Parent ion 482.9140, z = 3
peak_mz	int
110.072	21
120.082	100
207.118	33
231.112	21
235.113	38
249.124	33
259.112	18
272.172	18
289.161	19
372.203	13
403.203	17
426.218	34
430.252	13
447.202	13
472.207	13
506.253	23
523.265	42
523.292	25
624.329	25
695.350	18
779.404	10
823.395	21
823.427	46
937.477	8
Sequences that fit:
1. EFSFIQATPHNR, probable
PTMs: none
Error: +10.4 ppm
Cleavages seen: 6 of 11
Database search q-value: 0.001
Protein: Centriolar satellite-associated tubulin polyglutamylase complex regulator 1 (Cstpp1, Q8BHR8)
Protein's organism: Mus musculus
Neutral mass: 1445.720 Da
Matched peaks: 289.161: y2; 426.218: y3; 523.265: y4; 624.329: y5; 695.350: y6; 823.427: y7; 823.395: b7; 506.253: y4-NH3; 403.203: y7-H2O++; 259.112: b2-H2O; 249.124: a2; 110.072: imm H; 120.082: imm F

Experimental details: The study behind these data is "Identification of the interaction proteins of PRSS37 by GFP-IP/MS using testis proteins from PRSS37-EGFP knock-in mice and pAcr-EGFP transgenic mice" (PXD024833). The sample material stems from Mus musculus. Sample conditions: material: testis; genotype: PRSS37-EGFP knock-in heterozygous; extract: anti-GFP immunoprecipitation. The sample was digested using trypsin. Mass spectrometer: TripleTOF 5600.